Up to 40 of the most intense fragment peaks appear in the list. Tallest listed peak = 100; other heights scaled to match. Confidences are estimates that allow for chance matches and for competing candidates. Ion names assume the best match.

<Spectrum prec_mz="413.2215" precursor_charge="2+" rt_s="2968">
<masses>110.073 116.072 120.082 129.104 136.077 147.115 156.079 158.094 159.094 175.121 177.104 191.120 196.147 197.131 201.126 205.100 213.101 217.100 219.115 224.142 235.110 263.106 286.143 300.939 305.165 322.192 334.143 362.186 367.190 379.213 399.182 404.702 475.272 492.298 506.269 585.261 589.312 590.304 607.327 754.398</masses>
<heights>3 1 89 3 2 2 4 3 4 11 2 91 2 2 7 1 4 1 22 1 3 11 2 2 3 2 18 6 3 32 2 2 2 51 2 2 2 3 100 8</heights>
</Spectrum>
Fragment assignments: 175.121 = y1, 322.192 = y2, 379.213 = y3, 492.298 = y4, 607.327 = y5, 754.398 = y6, 219.115 = b2, 334.143 = b3, 158.094 = y1-17, 305.165 = y2-17, 362.186 = y3-17, 475.272 = y4-17, 589.312 = y5-18, 590.304 = y5-17, 191.120 = a2, 177.104 = internal GF-28, 205.100 = internal GF, 235.110 = internal FD-28, 263.106 = internal FD, 286.143 = internal DIG, 120.082 = Imm-F
Candidates, best first:
  AFDIGFR (99%)
Mods: none
Elemental formula: C39H56N10O10
Calculated mass: 824.4181 Da
Mass error: +12.5 ppm
Bond coverage: 6 of 6
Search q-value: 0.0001
Precursor neutral mass: 824.428 Da
Residues the ladder does not order: none

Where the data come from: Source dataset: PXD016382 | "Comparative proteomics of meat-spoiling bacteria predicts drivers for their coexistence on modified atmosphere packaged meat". Recorded for this sample: material: bacterial cells; medium: meat simulation medium; time: exponential growth phase. Enzyme used for proteolysis: trypsin. Spectra were acquired by HCD fragmentation; the instrument was Q Exactive HF-X.